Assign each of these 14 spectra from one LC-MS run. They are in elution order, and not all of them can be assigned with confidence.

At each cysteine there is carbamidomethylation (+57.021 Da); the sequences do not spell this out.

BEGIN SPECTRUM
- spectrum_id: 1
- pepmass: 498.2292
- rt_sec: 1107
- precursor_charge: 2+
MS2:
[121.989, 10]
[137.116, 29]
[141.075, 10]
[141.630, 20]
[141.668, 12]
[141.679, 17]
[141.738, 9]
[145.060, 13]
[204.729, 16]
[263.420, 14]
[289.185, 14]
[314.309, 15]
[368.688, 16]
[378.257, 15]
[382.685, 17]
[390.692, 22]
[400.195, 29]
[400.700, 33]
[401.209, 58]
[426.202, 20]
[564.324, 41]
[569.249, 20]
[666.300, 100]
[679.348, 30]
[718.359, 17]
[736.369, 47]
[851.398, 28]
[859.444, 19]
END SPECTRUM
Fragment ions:
137.12  y1-H2O
145.06  b2
368.69  y7++
378.26  y3
426.20  y8++
564.32  y5
679.35  y6
718.36  y7-H2O
736.37  y7
851.40  y8
Call: GSDGDGER[Label:13C(6)15N(4)]GK[Label:13C(6)15N(2)] (very high)
Modifications: a heavy SILAC label on R8 and a heavy SILAC label on K10
Precursor mass error: +0.4 ppm
Matched intensity: 37%
Residues the ladder does not order: G1-S2, G6-E7, R8-K10

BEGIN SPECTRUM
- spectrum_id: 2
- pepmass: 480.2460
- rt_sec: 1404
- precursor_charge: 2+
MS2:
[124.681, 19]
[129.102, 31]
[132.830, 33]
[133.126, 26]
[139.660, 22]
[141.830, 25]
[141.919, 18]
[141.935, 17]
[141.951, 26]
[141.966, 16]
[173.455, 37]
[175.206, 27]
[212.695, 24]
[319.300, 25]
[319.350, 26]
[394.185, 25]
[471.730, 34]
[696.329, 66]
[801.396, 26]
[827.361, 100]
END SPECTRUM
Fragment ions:
471.73  precursor-NH3++
696.33  y5
827.36  y6
Call: K[Label:2H(4)]MEEEQR[Label:13C(6)] (low)

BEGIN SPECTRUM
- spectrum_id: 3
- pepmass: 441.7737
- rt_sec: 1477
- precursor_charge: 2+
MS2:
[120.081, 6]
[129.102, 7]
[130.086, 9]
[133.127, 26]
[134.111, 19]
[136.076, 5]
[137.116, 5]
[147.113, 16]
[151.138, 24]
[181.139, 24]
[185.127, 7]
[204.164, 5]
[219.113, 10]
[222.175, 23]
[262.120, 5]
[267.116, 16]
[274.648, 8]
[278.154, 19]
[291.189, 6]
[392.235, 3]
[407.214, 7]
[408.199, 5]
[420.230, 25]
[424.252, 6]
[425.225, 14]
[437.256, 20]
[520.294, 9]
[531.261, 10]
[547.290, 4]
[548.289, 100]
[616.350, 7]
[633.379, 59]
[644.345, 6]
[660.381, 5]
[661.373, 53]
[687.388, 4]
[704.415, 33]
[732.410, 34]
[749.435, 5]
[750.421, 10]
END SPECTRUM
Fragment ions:
133.13  y1-H2O
134.11  y1-NH3
151.14  y1
185.13  int(IA)
204.16  y2-H2O
222.18  y2
274.65  b4++
291.19  b2
392.24  a3
420.23  b3
520.29  a4
531.26  b4-NH3
548.29  b4
633.38  a5
644.35  b5-NH3
661.37  b5
704.42  a6
732.41  b6
Call: R[Label:13C(6)]QEQIAK[Label:2H(4)] (very high)
Modifications: a heavy SILAC label on R1 and a SILAC label on K7
Precursor mass error: +0.1 ppm
Matched intensity: 68%
Residues the ladder does not order: R1-Q2

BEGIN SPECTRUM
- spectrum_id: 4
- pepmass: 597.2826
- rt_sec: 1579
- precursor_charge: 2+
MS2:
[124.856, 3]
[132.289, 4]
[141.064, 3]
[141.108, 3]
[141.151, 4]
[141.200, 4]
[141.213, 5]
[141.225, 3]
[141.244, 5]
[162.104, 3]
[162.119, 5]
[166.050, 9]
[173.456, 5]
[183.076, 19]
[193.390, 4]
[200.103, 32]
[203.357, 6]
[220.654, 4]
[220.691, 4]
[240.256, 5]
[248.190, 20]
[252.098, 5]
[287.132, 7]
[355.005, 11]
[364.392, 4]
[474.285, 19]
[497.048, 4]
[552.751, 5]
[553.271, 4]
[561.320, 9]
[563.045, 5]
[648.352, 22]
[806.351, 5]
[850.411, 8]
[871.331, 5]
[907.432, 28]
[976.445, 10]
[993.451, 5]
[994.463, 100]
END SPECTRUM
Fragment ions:
183.08  b2-NH3
200.10  b2
248.19  y2
287.13  b3
474.29  y4
552.75  y11-H2O++
561.32  y5
648.35  y6
850.41  y8
907.43  y9
976.45  y10-H2O
994.46  y10
Call: AQSGSDSSPEPK[Label:2H(4)] (very high)
Modifications: a SILAC label on K12
Precursor mass error: -0.3 ppm
Matched intensity: 69%
Residues the ladder does not order: A1-Q2, S5-D6, P9-E10, P11-K12

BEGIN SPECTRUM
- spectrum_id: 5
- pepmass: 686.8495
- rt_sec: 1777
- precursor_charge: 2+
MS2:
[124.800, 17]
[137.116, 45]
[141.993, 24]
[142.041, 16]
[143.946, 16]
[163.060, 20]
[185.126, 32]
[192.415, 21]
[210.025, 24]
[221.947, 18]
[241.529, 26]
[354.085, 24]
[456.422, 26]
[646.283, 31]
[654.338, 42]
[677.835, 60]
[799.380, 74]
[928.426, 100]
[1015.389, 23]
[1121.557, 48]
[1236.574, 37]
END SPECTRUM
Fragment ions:
185.13  y1
677.84  precursor-H2O++
799.38  y7
928.43  y8
1121.56  y10
1236.57  y11
Call: K[Label:13C(6)15N(2)]DGK[Label:13C(6)15N(2)]EGAEEIDR[Label:13C(6)15N(4)] (high)
Modifications: a heavy SILAC label on K1, a heavy SILAC label on K4 and a heavy SILAC label on R12
Precursor mass error: +0.3 ppm
Matched intensity: 49%
Residues the ladder does not order: G3-K4, G6-D11

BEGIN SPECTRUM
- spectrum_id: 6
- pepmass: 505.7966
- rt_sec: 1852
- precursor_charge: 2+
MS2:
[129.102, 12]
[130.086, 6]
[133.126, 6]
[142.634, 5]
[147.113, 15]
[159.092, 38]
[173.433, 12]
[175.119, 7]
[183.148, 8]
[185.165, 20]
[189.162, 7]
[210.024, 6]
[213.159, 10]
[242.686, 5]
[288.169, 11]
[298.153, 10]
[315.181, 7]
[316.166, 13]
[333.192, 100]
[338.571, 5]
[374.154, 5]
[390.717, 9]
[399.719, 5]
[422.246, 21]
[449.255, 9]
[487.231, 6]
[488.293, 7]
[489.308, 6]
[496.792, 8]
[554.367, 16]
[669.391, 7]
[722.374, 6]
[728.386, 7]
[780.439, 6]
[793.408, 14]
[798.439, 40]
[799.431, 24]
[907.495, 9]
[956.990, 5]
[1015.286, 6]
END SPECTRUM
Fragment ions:
185.17  a2
213.16  b2
390.72  y7-H2O++
399.72  y7++
422.25  y4
449.26  y8++
496.79  precursor-H2O++
554.37  y5
669.39  y6
798.44  y7
Call: LVEDK[Label:2H(4)]PGSR[Label:13C(6)] (very high)
Modifications: a SILAC label on K5 and a heavy SILAC label on R9
Precursor mass error: -1.5 ppm
Matched intensity: 28%
Residues the ladder does not order: P6-R9

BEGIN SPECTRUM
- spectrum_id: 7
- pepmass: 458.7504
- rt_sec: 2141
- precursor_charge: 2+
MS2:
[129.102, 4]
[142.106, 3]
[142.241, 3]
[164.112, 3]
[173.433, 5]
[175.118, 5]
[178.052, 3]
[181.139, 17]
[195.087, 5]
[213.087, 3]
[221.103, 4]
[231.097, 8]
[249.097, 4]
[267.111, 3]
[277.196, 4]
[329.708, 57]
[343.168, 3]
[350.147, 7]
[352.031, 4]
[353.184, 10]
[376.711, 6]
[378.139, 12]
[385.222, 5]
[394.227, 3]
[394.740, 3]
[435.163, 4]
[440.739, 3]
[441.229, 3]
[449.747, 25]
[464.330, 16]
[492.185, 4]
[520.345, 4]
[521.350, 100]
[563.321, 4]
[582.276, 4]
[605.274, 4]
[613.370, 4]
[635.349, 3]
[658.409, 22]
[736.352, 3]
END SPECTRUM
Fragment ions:
164.11  y1-NH3
181.14  y1
195.09  int(HG)
231.10  a2
249.10  int(EH-H2O)
267.11  int(EH)
277.20  y2-NH3
329.71  y6++
378.14  b3-H2O
385.22  y7-H2O++
394.23  y7++
435.16  b4-H2O
449.75  precursor-H2O++
464.33  y4
492.19  b5-H2O
521.35  y5
605.27  b6-H2O
658.41  y6
Call: EEHGGLIR[Label:13C(6)] (very high)
Modifications: a heavy SILAC label on R8
Precursor mass error: -0.8 ppm
Matched intensity: 77%
Residues the ladder does not order: G5-I7

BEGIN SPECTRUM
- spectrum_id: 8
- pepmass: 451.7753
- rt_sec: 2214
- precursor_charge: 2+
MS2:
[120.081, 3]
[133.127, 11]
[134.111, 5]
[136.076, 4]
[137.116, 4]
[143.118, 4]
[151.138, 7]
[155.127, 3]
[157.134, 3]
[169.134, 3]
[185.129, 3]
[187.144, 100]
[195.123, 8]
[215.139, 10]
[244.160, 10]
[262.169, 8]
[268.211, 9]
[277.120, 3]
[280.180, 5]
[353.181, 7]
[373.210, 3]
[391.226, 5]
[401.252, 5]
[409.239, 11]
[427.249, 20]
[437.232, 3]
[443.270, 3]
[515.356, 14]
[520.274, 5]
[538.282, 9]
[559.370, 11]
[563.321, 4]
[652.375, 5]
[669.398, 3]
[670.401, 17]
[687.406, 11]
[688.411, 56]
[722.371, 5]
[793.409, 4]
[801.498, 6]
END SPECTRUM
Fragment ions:
120.08  imm. F
133.13  y1-H2O
134.11  y1-NH3
151.14  y1
187.14  a2
215.14  b2
262.17  y2-H2O
277.12  int(FE)
280.18  y2
401.25  y6++
409.24  y3-H2O
427.25  y3
538.28  int(EK[Label:2H(4)]FE)
559.37  y4
670.40  y5-H2O
688.41  y5
801.50  y6
Call: TIEK[Label:2H(4)]FEK[Label:2H(4)] (very high)
Modifications: a SILAC label on K4 and a SILAC label on K7
Precursor mass error: -0.0 ppm
Matched intensity: 70%
Residues the ladder does not order: none

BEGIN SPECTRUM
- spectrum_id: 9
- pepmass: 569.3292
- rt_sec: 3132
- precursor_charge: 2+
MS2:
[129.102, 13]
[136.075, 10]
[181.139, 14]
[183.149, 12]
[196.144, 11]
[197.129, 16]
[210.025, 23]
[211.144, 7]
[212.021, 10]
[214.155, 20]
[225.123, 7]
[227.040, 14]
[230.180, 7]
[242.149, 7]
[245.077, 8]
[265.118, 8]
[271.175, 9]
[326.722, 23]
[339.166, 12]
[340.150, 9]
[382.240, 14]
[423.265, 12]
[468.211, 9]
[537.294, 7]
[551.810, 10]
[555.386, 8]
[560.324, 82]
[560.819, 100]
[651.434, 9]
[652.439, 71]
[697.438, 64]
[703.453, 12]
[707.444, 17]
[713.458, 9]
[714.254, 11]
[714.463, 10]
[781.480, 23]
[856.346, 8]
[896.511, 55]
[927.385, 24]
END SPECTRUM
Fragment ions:
181.14  y1
214.16  a2
225.12  b2-NH3
230.18  int(PK[Label:2H(4)])
242.15  b2
245.08  int(DE)
326.72  y5++
339.17  b3-H2O
340.15  b3-NH3
382.24  y6-H2O++
423.27  y3
468.21  b4-H2O
555.39  y4
560.32  precursor-H2O++
560.82  precursor-NH3++
652.44  y5
781.48  y6
896.51  y7
Call: QLDEPK[Label:2H(4)]LER[Label:13C(6)] (very high)
Modifications: a SILAC label on K6 and a heavy SILAC label on R9
Precursor mass error: +0.3 ppm
Matched intensity: 61%
Residues the ladder does not order: Q1-L2, L7-E8

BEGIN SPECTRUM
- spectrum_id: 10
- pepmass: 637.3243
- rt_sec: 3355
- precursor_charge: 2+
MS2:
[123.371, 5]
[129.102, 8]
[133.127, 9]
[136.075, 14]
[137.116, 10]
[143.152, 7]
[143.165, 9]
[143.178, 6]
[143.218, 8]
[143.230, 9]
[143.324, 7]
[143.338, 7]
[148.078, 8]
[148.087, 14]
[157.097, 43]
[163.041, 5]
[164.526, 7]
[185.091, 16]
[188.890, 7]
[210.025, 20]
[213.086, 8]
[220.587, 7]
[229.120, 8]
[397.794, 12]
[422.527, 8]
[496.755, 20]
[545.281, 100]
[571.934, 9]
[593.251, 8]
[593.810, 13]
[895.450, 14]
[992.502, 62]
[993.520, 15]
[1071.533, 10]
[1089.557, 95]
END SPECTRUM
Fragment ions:
157.10  a2
185.09  b2
496.76  y9++
545.28  y10++
593.81  y11++
895.45  y8
992.50  y9
1089.56  y10
Call: SPPPGMGLNQNR[Label:13C(6)] (high)
Modifications: a heavy SILAC label on R12
Precursor mass error: +0.0 ppm
Matched intensity: 60%
Residues the ladder does not order: G5-R12

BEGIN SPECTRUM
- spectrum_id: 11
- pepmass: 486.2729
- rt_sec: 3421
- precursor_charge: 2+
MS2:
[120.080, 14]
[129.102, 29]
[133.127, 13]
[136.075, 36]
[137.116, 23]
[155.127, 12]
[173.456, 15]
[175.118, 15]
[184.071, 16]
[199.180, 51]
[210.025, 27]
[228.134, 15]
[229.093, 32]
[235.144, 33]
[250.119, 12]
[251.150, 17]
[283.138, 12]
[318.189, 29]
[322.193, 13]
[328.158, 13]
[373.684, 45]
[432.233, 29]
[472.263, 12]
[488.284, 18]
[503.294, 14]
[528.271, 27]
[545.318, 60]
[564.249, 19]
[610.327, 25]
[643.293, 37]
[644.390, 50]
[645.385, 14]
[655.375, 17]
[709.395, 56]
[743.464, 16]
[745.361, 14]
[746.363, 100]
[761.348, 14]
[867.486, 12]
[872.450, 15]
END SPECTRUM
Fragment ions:
136.08  imm. Y
137.12  y1-H2O
155.13  y1
229.09  b2
318.19  y2
328.16  b3
432.23  y3
545.32  y4
644.39  y5
743.46  y6
Call: NNVVINYK[Label:13C(6)15N(2)] (very high)
Modifications: a heavy SILAC label on K8
Precursor mass error: -1.5 ppm
Matched intensity: 29%
Residues the ladder does not order: none

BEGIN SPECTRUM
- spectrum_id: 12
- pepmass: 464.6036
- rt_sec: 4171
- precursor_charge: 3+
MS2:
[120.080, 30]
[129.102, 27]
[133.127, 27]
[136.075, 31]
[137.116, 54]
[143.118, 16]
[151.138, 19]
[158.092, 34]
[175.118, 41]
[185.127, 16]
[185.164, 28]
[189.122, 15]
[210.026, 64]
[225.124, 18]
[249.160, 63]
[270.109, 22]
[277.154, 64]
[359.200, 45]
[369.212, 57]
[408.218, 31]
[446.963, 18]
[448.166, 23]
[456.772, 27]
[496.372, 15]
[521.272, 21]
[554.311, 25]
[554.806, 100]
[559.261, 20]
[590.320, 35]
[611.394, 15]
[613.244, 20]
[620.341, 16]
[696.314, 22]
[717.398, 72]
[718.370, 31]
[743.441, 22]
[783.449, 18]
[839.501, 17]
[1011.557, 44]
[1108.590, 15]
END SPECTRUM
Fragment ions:
133.13  y1-H2O
143.12  a2
151.14  y1
496.37  y4
554.81  y10++
611.39  y5
839.50  y7
1011.56  y9
1108.59  y10
Call: LGLPGDEVDNK[Label:2H(4)]VK[Label:2H(4)] (very high)
Modifications: a SILAC label on K11 and a SILAC label on K13
Precursor mass error: -1.3 ppm
Matched intensity: 21%
Residues the ladder does not order: L1-L3, G5-D6, E7-V8, N10-V12

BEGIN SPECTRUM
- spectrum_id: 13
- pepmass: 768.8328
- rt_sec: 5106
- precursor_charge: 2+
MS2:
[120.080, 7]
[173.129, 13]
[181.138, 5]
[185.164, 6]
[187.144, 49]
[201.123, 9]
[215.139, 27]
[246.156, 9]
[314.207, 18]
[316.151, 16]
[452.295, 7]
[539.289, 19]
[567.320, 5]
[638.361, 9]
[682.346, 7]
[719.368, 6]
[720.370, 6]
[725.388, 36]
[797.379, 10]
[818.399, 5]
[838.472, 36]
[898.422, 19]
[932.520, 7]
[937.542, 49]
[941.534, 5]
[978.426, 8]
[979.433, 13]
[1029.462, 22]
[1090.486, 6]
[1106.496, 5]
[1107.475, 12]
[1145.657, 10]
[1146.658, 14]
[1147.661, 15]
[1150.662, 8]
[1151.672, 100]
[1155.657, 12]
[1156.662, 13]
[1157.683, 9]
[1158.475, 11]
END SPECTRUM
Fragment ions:
120.08  imm. F
181.14  y1
452.30  y4
567.32  y5
682.35  y6
797.38  y7
898.42  y8
1029.46  y9
Call: GSSFEMTDDDSAIR[Label:13C(6)] (high)
Modifications: a heavy SILAC label on R14
Precursor mass error: +0.3 ppm
Matched intensity: 13%
Residues the ladder does not order: G1-E5, S11-I13

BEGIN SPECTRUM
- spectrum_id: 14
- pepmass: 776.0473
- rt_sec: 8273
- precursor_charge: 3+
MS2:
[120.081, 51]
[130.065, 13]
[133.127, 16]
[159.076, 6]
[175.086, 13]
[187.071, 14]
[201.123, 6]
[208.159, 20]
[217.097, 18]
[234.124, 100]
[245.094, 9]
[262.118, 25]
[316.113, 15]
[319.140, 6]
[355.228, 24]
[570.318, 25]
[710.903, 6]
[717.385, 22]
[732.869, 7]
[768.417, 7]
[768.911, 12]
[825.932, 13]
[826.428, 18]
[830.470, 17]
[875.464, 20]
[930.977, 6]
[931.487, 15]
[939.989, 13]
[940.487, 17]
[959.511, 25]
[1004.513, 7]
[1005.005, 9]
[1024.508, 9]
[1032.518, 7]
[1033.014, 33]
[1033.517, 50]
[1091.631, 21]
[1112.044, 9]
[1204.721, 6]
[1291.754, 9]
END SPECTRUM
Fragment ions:
120.08  imm. F
133.13  y1-H2O
159.08  int(GE-CO)
187.07  int(GE)
201.12  int(SL)
208.16  y2
234.12  a2
245.09  b2-NH3
262.12  b2
316.11  int(GEE)
319.14  b3
355.23  y3
570.32  y5
710.90  y12++
717.39  y6
768.42  y13++
825.93  y14++
826.43  y14++ isotope
830.47  y7
875.46  y15++
930.98  y16-H2O++
939.99  y16++
940.49  y16++ isotope
959.51  y8
1004.51  y17++
1024.51  y18-NH3++
1033.01  y18++
1033.52  y18++ isotope
1091.63  y9
1204.72  y10
1291.75  y11
Call: NFGEEVDDESLK[Label:2H(4)]ELFSQFGK[Label:2H(4)] (very high)
Modifications: a SILAC label on K12 and a SILAC label on K20
Precursor mass error: -2.2 ppm
Matched intensity: 86%
Residues the ladder does not order: N1-F2, S16-Q17, G19-K20

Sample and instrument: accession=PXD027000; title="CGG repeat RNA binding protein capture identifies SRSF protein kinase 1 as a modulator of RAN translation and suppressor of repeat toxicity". Source species: Homo sapiens. Triplex SILAC HEK293T, PP7-tagged RNA baits captured with PCP-3xFLAG on M2 FLAG beads; on-bead DTT reduction and trypsin digestion; 50 cm PepMap C18 nano-LC, 180 min gradient; Orbitrap Fusion. Sample details: strain: HEK293T; material: cells; extract: FLAG pull-down of PP7-tagged RNA. Proteolysis: trypsin. Instrument = Orbitrap Fusion; fragmentation = HCD.